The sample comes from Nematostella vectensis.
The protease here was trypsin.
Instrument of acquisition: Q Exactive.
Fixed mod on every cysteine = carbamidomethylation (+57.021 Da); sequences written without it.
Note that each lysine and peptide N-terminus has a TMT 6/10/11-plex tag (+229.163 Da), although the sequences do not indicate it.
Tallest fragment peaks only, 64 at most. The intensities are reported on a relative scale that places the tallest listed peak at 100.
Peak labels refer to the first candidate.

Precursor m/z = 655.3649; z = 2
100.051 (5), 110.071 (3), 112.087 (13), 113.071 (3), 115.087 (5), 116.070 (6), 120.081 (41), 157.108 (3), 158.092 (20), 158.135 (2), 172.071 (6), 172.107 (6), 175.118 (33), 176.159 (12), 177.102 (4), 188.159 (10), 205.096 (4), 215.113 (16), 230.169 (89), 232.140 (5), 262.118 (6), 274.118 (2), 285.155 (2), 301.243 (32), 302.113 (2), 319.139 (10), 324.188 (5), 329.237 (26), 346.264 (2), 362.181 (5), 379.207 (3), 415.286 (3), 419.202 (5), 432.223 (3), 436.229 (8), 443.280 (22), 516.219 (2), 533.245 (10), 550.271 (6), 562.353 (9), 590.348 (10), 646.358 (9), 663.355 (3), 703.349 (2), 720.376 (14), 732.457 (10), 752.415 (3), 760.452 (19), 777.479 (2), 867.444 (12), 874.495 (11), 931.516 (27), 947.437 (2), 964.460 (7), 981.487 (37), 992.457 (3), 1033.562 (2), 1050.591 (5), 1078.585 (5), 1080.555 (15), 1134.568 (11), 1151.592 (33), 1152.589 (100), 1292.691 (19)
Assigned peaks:
mz,ion
112.087,imm. R-NH3
120.081,imm. F
157.108,y1-H2O
158.092,y1-NH3
172.071,internal NG
175.118,y1
177.102,internal FG-CO
205.096,internal FG
215.113,y2-NH3
230.169,whole tag
232.140,y2
262.118,internal NF
285.155,internal GIN
301.243,a1
319.139,internal NFG
329.237,b1
362.181,y3-NH3
379.207,y3
415.286,a2
419.202,y4-NH3
432.223,internal NFGI
436.229,y4
443.280,b2
533.245,y5-NH3
550.271,y5
562.353,a3
590.348,b3
646.358,p-H2O 2+
663.355,y6
703.349,y7-NH3
720.376,y7
732.457,a5
760.452,b5
867.444,y8
874.495,b6
931.516,b7
964.460,y9-NH3
981.487,y9
1050.591,a8
1078.585,b8
Possible identities: {"VNFGINGFGR": "confident"}
Calculated monoisotopic mass: 1308.7142 Da
Backbone bonds with an ion: 9 of 9
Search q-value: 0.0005
Measured neutral mass: 1308.715 Da
Stretches of unproven order: none